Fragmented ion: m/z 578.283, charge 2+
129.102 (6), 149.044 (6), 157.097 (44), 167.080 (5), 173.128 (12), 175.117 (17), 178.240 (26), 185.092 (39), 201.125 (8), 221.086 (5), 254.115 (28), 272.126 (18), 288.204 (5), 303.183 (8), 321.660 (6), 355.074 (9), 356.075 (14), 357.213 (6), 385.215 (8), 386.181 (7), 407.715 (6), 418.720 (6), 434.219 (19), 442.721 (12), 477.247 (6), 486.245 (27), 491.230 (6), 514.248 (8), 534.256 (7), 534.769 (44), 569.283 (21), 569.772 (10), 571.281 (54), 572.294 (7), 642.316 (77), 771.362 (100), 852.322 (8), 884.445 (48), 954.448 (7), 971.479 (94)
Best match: SPSLEAHMQR
Confidence: confident, 99%
Formula: C47H78N16O16S
Theoretical neutral mass: 1154.5502 Da
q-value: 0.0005
Marked peaks:
129.102 6 unknown
149.044 6 unknown
157.097 44 a2
167.080 5 b2-18
173.128 12 internal SL-28
175.117 17 y1
178.240 26 unknown
185.092 39 b2
201.125 8 internal SL
221.086 5 unknown
254.115 28 b3-18
272.126 18 b3
288.204 5 unknown
303.183 8 y2
321.660 6 y5^2
355.074 9 unknown
356.075 14 unknown
357.213 6 a4
385.215 8 b4
386.181 7 y6^2
407.715 6 unknown
418.720 6 unknown
434.219 19 y3
442.721 12 y7^2
477.247 6 unknown
486.245 27 y8^2
491.230 6 b9^2
514.248 8 b5
534.256 7 unknown
534.769 44 y9^2
569.283 21 precursor-18^2
569.772 10 precursor-17^2
571.281 54 y4
572.294 7 unknown
642.316 77 y5
771.362 100 y6
852.322 8 unknown
884.445 48 y7
954.448 7 y8-17
971.479 94 y8

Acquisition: This one is from Pyropia haitanensis. Protein cleavage by trypsin. The measurements used Orbitrap Fusion Lumos as the mass spectrometer and HCD for fragmentation.